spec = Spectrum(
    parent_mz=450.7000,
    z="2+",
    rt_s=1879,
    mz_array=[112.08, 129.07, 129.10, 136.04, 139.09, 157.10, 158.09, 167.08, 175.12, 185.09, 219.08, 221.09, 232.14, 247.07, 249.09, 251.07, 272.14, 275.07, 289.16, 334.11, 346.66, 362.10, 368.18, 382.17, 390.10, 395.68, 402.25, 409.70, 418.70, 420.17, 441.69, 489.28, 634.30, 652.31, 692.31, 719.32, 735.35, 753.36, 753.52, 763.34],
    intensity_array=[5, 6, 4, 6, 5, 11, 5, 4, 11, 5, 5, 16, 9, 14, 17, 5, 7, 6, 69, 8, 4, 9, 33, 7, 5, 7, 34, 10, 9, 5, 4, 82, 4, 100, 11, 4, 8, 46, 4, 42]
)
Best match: M(ox)TM(diox)SLGGR 90%
Mods: oxidation on M1 and dioxidation on M3
Molecular formula: C33H61N11O14S2
Monoisotopic mass: 899.3841 Da
Precursor error: +1.5 ppm
Explained intensity: 72%
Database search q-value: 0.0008
Source protein: Mitochondrial inner membrane m-AAA protease component YTA12 (YTA12, P40341)
Species: Saccharomyces cerevisiae
Precursor neutral mass: 899.385 Da
Peak annotations: y6 at 652.31, y5 at 489.28, y3 at 289.16, y7 at 753.36, y4 at 402.25, y7-H2O²⁺ at 368.18, b2 at 249.09, a2 at 221.09, y1 at 175.12, precursor-CH4SO²⁺ at 418.70, y2 at 232.14, y7-H2O at 735.35, y3-NH3 at 272.14, y1-NH3 at 158.09, b2-CH4SO at 185.09, internal M(diox)S at 251.07, y6-H2O at 634.30, precursor-H2O²⁺ at 441.69

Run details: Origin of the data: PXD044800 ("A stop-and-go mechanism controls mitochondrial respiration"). The origin of the sample is Saccharomyces cerevisiae. Conditions of this sample: material: mitochondria. Digestion protease: trypsin. Spectrometer: Orbitrap Exploris 480.